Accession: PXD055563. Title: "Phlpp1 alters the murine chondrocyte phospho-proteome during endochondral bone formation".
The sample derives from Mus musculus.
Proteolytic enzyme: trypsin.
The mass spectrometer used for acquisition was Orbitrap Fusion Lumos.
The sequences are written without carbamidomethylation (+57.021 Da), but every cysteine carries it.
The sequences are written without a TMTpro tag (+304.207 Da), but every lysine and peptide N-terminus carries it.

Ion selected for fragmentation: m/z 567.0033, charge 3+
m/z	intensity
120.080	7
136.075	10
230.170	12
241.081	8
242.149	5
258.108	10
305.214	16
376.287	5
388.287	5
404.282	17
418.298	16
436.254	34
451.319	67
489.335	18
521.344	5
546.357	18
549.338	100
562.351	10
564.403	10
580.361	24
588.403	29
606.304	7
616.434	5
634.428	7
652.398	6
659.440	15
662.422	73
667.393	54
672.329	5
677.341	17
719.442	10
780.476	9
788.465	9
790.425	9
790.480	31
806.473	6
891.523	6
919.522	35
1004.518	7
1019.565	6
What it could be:
  MLLQELSEK (99%)
Mods: only the fixed ones | Mass error: -0.1 ppm | Explained intensity: 66% | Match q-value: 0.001 | Protein: Optineurin (Optn, Q8K3K8) | Residues: 424-432 | Protein's organism: Mus musculus
Peak annotations:
242.149	int LQ
258.108	int QE
305.214	intact tag
436.254	b(1)
451.319	y(1)
521.344	a(2)
549.338	b(2)
562.351	y(2)-H2O
580.361	y(2)
634.428	a(3)
662.422	b(3)
667.393	y(3)
780.476	y(4)
790.480	b(4)
891.523	a(5)
919.522	b(5)
1019.565	y(6)-H2O